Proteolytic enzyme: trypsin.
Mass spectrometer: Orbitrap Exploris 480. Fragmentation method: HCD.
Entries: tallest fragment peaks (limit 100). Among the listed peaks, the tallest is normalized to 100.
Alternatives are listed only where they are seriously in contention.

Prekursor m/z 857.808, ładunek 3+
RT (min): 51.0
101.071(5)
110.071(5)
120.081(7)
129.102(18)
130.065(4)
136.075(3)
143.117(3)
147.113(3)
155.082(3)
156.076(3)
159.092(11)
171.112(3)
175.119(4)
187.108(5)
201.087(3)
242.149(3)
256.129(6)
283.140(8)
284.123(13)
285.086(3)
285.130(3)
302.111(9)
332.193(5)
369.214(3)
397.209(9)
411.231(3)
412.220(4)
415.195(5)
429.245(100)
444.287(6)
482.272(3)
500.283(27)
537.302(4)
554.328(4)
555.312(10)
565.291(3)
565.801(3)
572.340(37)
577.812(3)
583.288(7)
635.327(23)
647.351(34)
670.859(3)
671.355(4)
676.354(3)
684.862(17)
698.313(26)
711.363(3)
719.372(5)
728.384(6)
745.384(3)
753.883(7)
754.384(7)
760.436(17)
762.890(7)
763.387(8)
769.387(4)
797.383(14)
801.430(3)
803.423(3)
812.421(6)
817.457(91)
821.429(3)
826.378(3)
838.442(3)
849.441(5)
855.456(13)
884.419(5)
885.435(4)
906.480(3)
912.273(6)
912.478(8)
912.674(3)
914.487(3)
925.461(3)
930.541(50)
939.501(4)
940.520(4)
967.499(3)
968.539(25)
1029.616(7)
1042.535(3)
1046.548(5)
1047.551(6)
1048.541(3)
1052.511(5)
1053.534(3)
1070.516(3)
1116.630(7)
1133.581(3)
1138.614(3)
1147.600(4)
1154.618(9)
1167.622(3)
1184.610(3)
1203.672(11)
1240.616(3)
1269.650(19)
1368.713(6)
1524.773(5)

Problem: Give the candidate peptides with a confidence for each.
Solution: KTTLQPGEIWDVSSVLGIFAPGQK
P(correct): 0.90
Other contenders: n/a

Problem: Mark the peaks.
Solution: 101.07 (imm(Q)) | 120.08 (imm(F)) | 129.10 (y1-H2O) | 143.12 (internal LG-CO) | 147.11 (y1) | 155.08 (internal PG) | 159.09 (imm(W)) | 171.11 (internal LG) | 187.11 (internal VS) | 242.15 (internal LQ) | 283.14 (internal QPG) | 284.12 (internal PGE) | 302.11 (internal WD) | 332.19 (y3) | 397.21 (internal PGEI) | 412.22 (y4-NH3) | 415.20 (internal IWD) | 429.25 (y4) | 500.28 (y5) | 554.33 (b5-H2O) | 555.31 (b5-NH3) | 572.34 (b5) | 577.81 (b10++) | 583.29 (internal PGEIW) | 635.33 (b11++) | 647.35 (y6) | 676.35 (b12-NH3++) | 684.86 (b12++) | 698.31 (internal PGEIWD) | 719.37 (b13-H2O++) | 728.38 (b13++) | 760.44 (y7) | 762.89 (b14-H2O++) | 763.39 (b14-NH3++) | 812.42 (b15-H2O++) | 817.46 (y8) | 821.43 (b15++) | 855.46 (b8) | 906.48 (b17++) | 914.49 (y17-H2O++) | 930.54 (y9) | 968.54 (b9) | 1029.62 (y10) | 1154.62 (b10) | 1203.67 (y12) | 1269.65 (b11) | 1368.71 (b12) | 1524.77 (b14-H2O)